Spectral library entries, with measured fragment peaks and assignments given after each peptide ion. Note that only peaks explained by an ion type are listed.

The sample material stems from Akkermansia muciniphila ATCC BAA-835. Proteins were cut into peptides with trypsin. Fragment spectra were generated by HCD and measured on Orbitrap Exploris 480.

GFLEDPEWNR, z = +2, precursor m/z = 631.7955
[
102.055 <5.5> <E immonium>
120.081 <23.3> <F immonium>
159.092 <4.1> <W immonium>
175.119 <11.9> <y1>
177.102 <25.0> <a2>
205.097 <20.9> <b2>
215.140 <7.8> <internal LE-28>
243.133 <9.9> <internal LE>
318.183 <8.9> <b3>
351.172 <4.8> <y5^2+>
358.161 <5.8> <internal LED>
475.237 <7.3> <y3>
684.313 <4.2> <y5-17>
701.337 <100.0> <y5>
816.365 <25.4> <y6>
945.406 <26.2> <y7>
1058.490 <10.9> <y8>
]
Chance of being right: 99%

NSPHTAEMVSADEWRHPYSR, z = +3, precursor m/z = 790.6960
[
110.071 <9.2> <H immonium>
174.087 <12.5> <a2>
175.119 <7.7> <y1>
202.082 <8.3> <b2>
207.124 <8.5> <internal PH-28>
235.119 <44.7> <internal PH>
436.194 <11.2> <b4>
501.257 <19.4> <y7^2+>
522.269 <7.3> <y4>
537.242 <7.6> <b5>
565.778 <25.6> <y8^2+>
659.325 <8.6> <y5>
691.319 <31.2> <y17^3+>
702.327 <6.8> <y11^2+>
723.670 <72.8> <y18^3+>
751.862 <6.8> <y12^2+>
752.685 <7.2> <y19^3+>
784.697 <36.4> <precursor-18^3+>
785.024 <74.5> <precursor-17^3+>
817.379 <16.6> <y13^2+>
881.904 <25.8> <y14^2+>
917.422 <54.8> <y15^2+>
958.940 <20.5> <y16-18^2+>
967.945 <100.0> <y16^2+>
1036.478 <30.6> <y17^2+>
]
Chance of being right: 99%